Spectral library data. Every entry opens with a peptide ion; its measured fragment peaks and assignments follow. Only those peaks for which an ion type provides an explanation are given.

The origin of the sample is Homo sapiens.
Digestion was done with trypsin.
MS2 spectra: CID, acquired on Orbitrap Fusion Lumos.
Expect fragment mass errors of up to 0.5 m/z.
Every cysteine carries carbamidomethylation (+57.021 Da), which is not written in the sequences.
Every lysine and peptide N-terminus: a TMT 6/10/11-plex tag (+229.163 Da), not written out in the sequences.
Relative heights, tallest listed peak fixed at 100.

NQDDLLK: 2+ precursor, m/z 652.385
960.53 12 <y6>
942.60 3 <y6-H2O>
928.54 27 <b6>
832.55 17 <y5>
815.43 18 <b5>
814.51 4 <y5-H2O>
718.42 5 <y4 isotope>
717.49 68 <y4>
703.29 7 <b4 isotope>
702.35 92 <b4>
699.50 3 <y4-H2O>
685.27 3 <b4-NH3>
643.74 92 <prec-H2O++>
603.43 3 <y3 isotope>
602.51 100 <y3>
588.31 15 <b3 isotope>
587.31 74 <b3>
570.40 4 <b3-NH3>
490.27 5 <y2 isotope>
489.36 29 <y2>
472.23 10 <b2>
444.28 4 <a2>
376.28 33 <y1>
344.21 10 <b1>
Certainty: 99%

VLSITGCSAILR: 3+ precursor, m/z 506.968
776.39 25 <y7>
743.42 23 <b5>
719.39 27 <y6>
642.41 60 <b4>
559.37 70 <y5>
551.09 69 <b9-H2O++>
529.32 20 <b3>
472.26 56 <y4>
442.16 32 <b2>
439.11 41 <y8++>
401.25 49 <y3>
391.99 100 <b6-H2O++>
388.96 43 <y7++>
360.38 21 <y6++>
288.16 41 <y2>
Certainty: 99%

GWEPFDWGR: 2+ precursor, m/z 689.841
1204.53 4 <b8>
1147.49 4 <b7>
962.45 4 <b6 isotope>
961.42 100 <b6>
906.47 3 <y7>
888.49 4 <y7-H2O>
846.50 5 <b5>
777.41 21 <y6>
680.90 5 <prec-H2O++>
602.30 28 <b3>
574.32 4 <a3>
474.33 1 <b2 isotope>
473.28 8 <b2>
445.23 2 <a2>
419.15 2 <y3 isotope>
418.19 73 <y3>
401.18 3 <y3-NH3>
Certainty: 99%

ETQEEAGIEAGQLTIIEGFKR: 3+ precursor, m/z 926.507
1344.68 21 <b11>
1305.68 21 <y9>
1302.67 73 <b20++>
1288.63 21 <b10 isotope>
1287.56 30 <b10>
1216.48 39 <b9>
1210.57 66 <y20++>
1193.58 30 <y8 isotope>
1192.64 47 <y8>
1159.90 25 <y19++>
1096.05 35 <y18++>
1091.54 31 <y7>
1088.55 31 <b8 isotope>
1087.49 65 <b8>
1031.36 39 <y17++>
979.53 35 <y6 isotope>
978.50 54 <y6>
975.43 35 <b7 isotope>
974.36 56 <b7>
966.63 27 <y16++>
917.47 40 <b6>
900.63 25 <b15++>
866.38 23 <y5 isotope>
865.48 43 <y5>
847.34 31 <b5 isotope>
846.33 94 <b5>
781.69 100 <y12++>
736.49 32 <y4>
717.34 35 <b4 or y10++>
588.21 23 <b3>
Certainty: 99%

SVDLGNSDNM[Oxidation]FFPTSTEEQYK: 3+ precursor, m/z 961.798
1573.68 19 <b12 isotope>
1572.67 57 <b12>
1458.69 12 <y10>
1426.56 7 <b11 isotope>
1425.61 20 <b11>
1312.62 24 <y9 isotope>
1311.63 100 <y9>
1293.57 11 <y9-H2O>
1278.55 10 <b10>
1254.51 25 <b20++>
1245.72 4 <b20-H2O++>
1173.03 4 <b19++>
1131.55 6 <b9>
1120.49 5 <y17++>
1113.56 14 <y7>
1026.52 15 <y6>
1017.57 7 <b8>
934.08 6 <y13++>
925.46 12 <y5>
920.50 7 <b15-H2O++>
886.00 7 <b14++>
816.53 7 <b6 isotope>
815.43 14 <b6>
803.49 6 <y11++>
796.47 16 <y4>
786.95 36 <b12++>
729.88 24 <y10++>
713.43 31 <b11++>
704.61 17 <b11-H2O++>
701.45 4 <b5>
667.41 13 <y3>
656.45 62 <y9++>
645.36 5 <b4 isotope>
644.37 14 <b4>
639.90 74 <b10++>
630.99 13 <b10-H2O++>
539.31 18 <y2>
531.30 8 <b3>
376.28 17 <y1>
Certainty: 99%

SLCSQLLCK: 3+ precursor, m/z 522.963
1031.56 5 <b7>
919.45 5 <b6 isotope>
918.49 22 <b6>
806.45 4 <b5 isotope>
805.42 13 <b5>
762.42 3 <y4>
650.33 2 <y3 isotope>
649.37 19 <y3>
596.39 12 <b8++>
590.37 3 <b3>
537.29 8 <y2 isotope>
536.31 76 <y2>
516.30 12 <b7++>
507.57 13 <b7-H2O++>
459.81 100 <b6++>
445.83 3 <y5++>
430.26 2 <b2>
403.26 8 <b5++>
394.23 2 <b5-H2O++>
381.73 9 <y4++>
377.35 2 <y1 isotope>
376.31 19 <y1>
325.23 11 <y3++>
268.70 9 <y2++>
Certainty: 99%